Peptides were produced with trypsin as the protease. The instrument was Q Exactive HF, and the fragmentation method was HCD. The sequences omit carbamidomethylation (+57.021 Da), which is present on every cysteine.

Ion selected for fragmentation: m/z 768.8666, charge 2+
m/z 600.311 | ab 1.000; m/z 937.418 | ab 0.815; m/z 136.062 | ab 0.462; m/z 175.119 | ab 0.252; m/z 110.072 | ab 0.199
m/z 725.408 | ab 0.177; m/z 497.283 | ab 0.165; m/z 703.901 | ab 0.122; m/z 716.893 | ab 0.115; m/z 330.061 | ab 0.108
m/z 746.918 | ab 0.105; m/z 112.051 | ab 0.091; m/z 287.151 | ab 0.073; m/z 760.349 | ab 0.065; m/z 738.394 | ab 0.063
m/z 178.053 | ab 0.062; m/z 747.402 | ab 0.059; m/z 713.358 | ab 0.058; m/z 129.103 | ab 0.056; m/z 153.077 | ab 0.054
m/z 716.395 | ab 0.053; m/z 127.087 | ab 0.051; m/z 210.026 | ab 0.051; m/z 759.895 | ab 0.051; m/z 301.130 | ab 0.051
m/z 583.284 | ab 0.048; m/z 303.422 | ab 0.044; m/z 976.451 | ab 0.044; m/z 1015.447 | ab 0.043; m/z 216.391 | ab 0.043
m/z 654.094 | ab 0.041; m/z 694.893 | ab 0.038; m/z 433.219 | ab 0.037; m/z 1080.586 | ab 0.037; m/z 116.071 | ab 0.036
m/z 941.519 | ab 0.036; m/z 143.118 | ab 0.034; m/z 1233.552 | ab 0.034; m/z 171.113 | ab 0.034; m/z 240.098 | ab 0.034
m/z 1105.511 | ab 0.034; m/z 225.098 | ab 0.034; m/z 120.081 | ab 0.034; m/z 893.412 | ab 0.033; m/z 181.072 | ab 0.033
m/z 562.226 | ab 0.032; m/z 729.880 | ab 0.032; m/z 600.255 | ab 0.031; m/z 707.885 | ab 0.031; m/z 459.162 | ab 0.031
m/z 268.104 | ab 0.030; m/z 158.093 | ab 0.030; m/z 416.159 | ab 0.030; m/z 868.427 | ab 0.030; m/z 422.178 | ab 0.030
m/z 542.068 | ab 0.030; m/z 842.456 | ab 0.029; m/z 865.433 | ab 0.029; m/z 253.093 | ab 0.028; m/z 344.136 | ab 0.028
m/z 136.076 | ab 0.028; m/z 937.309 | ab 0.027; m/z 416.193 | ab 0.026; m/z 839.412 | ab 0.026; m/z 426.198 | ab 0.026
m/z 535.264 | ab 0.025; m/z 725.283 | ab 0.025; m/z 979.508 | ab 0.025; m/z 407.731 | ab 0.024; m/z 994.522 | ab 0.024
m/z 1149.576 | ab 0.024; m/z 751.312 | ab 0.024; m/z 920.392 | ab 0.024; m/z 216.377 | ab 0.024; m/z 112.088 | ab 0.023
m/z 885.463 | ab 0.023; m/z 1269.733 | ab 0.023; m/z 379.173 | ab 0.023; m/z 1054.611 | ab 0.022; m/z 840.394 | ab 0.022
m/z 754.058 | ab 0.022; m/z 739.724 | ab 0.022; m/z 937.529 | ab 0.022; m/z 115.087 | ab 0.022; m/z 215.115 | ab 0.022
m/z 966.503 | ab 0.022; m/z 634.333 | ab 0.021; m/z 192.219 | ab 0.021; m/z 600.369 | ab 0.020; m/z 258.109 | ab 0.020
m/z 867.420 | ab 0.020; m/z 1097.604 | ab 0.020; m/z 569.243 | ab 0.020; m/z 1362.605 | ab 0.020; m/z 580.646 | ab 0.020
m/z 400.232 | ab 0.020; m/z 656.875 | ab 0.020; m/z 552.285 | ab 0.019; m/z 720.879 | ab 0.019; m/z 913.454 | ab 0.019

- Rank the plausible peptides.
    FREQGFGDPAQER: 99%

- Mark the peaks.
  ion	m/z
y5	600.311
b8	937.418
y1	175.119
b2-NH3	287.151
parent-NH3^2	760.349
y5-NH3	583.284
y9	976.451
b3	433.219
b10	1105.511
imm F	120.081
y1-NH3	158.093
b3-NH3	416.193
int PAQE	426.198
b8-NH3	920.392
imm R-NH3	112.088
b12	1362.605